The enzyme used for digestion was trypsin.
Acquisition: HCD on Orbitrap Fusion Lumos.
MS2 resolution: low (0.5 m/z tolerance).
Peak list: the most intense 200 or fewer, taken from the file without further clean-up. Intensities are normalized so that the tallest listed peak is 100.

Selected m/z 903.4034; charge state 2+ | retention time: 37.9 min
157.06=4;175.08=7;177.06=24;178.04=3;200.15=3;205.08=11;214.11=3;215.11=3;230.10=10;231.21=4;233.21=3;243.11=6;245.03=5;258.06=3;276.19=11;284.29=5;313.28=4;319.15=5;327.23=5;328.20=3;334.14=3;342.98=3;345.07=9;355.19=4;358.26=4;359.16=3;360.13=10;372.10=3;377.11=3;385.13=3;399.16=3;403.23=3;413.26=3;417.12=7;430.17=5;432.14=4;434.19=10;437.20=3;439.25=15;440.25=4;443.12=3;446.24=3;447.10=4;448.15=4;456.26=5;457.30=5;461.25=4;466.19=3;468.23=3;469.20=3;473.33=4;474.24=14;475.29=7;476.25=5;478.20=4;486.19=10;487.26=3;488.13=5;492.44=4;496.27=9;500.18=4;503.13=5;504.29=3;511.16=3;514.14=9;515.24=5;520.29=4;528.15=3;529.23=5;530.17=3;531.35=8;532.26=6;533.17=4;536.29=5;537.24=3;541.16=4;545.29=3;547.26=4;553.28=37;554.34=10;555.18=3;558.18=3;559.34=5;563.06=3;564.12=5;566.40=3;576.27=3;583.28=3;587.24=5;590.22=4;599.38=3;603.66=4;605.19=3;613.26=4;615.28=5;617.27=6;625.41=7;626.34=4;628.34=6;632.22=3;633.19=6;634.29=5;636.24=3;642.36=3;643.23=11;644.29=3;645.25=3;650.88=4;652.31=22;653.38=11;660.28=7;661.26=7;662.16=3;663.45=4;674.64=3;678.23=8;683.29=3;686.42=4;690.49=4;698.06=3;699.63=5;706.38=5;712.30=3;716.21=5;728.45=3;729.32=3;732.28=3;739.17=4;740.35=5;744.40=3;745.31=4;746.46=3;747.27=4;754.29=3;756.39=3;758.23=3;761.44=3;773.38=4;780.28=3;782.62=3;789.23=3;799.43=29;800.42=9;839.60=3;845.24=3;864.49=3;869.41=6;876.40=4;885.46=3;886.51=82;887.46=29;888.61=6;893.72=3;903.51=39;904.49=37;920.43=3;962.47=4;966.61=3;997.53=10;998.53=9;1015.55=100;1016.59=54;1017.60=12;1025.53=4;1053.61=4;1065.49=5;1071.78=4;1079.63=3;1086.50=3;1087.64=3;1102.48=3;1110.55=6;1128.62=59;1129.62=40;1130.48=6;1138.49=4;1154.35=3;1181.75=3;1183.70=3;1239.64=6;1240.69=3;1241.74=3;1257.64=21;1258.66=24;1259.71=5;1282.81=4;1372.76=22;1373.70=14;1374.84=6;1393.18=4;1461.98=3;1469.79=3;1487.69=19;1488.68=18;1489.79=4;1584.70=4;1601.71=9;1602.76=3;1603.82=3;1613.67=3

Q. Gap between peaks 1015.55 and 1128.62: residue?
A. Delta = 113.07; match: leucine or isoleucine (L/I) (residue mass 113.08).

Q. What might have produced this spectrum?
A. GFNDDEIESFVNYTR
Certainty: 99%
Next best: nothing close

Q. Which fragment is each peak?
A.
- 175.08: y1
- 177.06: a2
- 205.08: b2
- 276.19: y2
- 319.15: b3
- 417.12: b4-NH3
- 434.19: b4
- 439.25: y3
- 440.25: y3 13C
- 531.35: b5-H2O
- 536.29: y4-NH3
- 553.28: y4
- 554.34: y4 13C
- 652.31: y5
- 653.38: y5 13C
- 660.28: b6-H2O
- 678.23: b6
- 773.38: b7-H2O
- 799.43: y6
- 800.42: y6 13C
- 869.41: y7-NH3
- 886.51: y7
- 887.46: y7 13C
- 920.43: b8
- 997.53: y8-H2O
- 1015.55: y8
- 1016.59: y8 13C
- 1110.55: y9-H2O
- 1128.62: y9
- 1129.62: y9 13C
- 1239.64: y10-H2O
- 1257.64: y10
- 1372.76: y11
- 1373.70: y11 13C
- 1487.69: y12
- 1488.68: y12 13C
- 1584.70: y13-NH3
- 1601.71: y13
- 1602.76: y13 13C
- 1613.67: b14-H2O